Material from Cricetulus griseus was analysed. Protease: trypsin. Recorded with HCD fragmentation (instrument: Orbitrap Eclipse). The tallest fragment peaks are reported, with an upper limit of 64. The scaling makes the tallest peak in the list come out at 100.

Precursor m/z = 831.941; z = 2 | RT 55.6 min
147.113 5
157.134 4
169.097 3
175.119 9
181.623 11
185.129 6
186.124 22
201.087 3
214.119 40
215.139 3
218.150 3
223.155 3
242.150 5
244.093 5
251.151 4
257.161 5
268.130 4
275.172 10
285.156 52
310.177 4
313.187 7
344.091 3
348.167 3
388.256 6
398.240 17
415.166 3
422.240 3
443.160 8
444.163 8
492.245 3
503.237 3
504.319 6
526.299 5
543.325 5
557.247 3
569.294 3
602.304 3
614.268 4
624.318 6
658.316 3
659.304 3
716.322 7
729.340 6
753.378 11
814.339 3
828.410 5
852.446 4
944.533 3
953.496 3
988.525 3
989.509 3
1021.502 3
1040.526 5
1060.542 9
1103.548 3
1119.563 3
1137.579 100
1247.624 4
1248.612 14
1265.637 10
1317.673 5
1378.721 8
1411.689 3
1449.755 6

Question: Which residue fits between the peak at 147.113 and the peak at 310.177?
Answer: Measured gap 163.064 versus residue mass 163.063: a match to tyrosine (Y).

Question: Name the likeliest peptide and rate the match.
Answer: NVALQPSTVSQEVYK, secure, 99%

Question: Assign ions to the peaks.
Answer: 147.11 = y(1), 157.13 = int(AL-28), 185.13 = int(AL), 186.12 = a(2), 214.12 = b(2), 242.15 = int(LQ), 257.16 = a(3), 268.13 = b(3)-17, 285.16 = b(3), 310.18 = y(2), 313.19 = int(ALQ), 398.24 = b(4), 526.30 = b(5), 569.29 = y(10)^2, 624.32 = y(11)-18^2, 753.38 = y(6), 852.45 = y(7), 953.50 = y(8), 1040.53 = y(9), 1119.56 = y(10)-18, 1137.58 = y(10), 1247.62 = y(11)-18, 1248.61 = y(11)-17, 1265.64 = y(11), 1378.72 = y(12), 1449.76 = y(13)

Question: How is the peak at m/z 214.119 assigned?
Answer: m/z 214.119 = b(2); the first 2 residues (NV), charge 1+.